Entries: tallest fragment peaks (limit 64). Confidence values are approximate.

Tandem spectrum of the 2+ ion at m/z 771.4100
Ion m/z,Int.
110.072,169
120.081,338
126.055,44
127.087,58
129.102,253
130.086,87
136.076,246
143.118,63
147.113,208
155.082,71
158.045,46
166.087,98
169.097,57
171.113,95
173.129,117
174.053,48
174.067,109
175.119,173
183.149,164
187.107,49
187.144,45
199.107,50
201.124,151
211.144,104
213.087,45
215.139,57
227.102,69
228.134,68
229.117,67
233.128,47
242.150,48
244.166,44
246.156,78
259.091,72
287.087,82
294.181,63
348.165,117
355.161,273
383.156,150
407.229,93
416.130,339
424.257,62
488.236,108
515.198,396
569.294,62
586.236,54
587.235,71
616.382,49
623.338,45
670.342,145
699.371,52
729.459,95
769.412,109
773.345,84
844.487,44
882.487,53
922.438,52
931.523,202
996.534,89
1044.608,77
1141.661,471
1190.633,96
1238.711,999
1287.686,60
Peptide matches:
- SSEPPLSDLLQSLR	99%
PTMs: none
Chemical formula: C66H112N18O24
Theoretical neutral mass: 1540.8097 Da
Mass error: -2.7 ppm
Share of listed intensity explained: 29%
Bonds covered: 8 of 13
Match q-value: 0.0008
Precursor neutral mass: 1540.805 Da
Peak identities: 175.119 [y1] | 383.156 [b4-H2O] | 616.382 [y5] | 623.338 [int. PPLSDL] | 729.459 [y6] | 844.487 [y7] | 931.523 [y8] | 1044.608 [y9] | 1141.661 [y10] | 1238.711 [y11]

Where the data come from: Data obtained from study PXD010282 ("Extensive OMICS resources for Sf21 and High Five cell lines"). Organisms in this study: Spodoptera frugiperda and Trichoplusia ni. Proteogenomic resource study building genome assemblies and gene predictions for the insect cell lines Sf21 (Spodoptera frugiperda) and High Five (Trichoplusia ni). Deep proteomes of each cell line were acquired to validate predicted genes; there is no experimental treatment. Protease used: trypsin. Peaks come from MaxQuant's processed lists, in which most multiply charged fragments are given as 1+.